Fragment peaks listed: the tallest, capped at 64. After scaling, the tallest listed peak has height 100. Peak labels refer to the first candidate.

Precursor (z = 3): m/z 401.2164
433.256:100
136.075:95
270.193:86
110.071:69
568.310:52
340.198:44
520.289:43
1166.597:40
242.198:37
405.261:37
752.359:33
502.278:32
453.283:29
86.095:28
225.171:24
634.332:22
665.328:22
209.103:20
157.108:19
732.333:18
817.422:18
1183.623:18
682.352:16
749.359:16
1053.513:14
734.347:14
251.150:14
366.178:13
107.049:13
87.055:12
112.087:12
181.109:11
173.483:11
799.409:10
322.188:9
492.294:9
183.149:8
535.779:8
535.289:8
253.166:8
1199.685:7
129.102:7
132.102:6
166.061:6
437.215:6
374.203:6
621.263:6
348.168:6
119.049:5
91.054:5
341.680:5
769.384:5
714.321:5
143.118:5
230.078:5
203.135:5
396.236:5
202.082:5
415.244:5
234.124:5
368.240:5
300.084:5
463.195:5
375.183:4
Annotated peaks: 86.095 -> L/I immonium | 87.055 -> N immonium | 110.071 -> H immonium | 112.087 -> R-NH3 immonium | 132.102 -> y_1 | 136.075 -> Y immonium | 181.109 -> int(HA-CO) | 202.082 -> int(SN) | 209.103 -> int(HA) | 230.078 -> int(ND) | 242.198 -> a_2 | 251.150 -> int(IH) | 253.166 -> b_2-NH3 | 270.193 -> b_2 | 322.188 -> y_3-H2O | 340.198 -> y_3 | 341.680 -> y_6 2+ | 366.178 -> b_6-H2O 2+ | 375.183 -> b_6 2+ | 405.261 -> a_3 | 415.244 -> b_3-H2O | 433.256 -> b_3 | 437.215 -> int(DIHA) | 453.283 -> y_4 | 492.294 -> a_4 | 502.278 -> b_4-H2O | 520.289 -> b_4 | 568.310 -> y_5 | 634.332 -> b_5 | 665.328 -> y_6-NH3 | 682.352 -> y_6 | 732.333 -> b_6-NH3 | 749.359 -> b_6 | 752.359 -> y_7-NH3 | 769.384 -> y_7 | 1053.513 -> b_9-NH3
Sequences that fit:
1) RLYSNDIHAI - 99%
Modifications: none | Monoisotopic mass: 1200.6251 Da | Intensity explained: 77% | Backbone bonds with an ion: 7 of 9 | Measured neutral mass: 1200.627 Da | Residues whose order the peaks leave open: R1-L2, H8-A9

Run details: The biological material was derived from Homo sapiens. Digestion: none; peptides measured without protease treatment. Spectra were acquired on Orbitrap Fusion.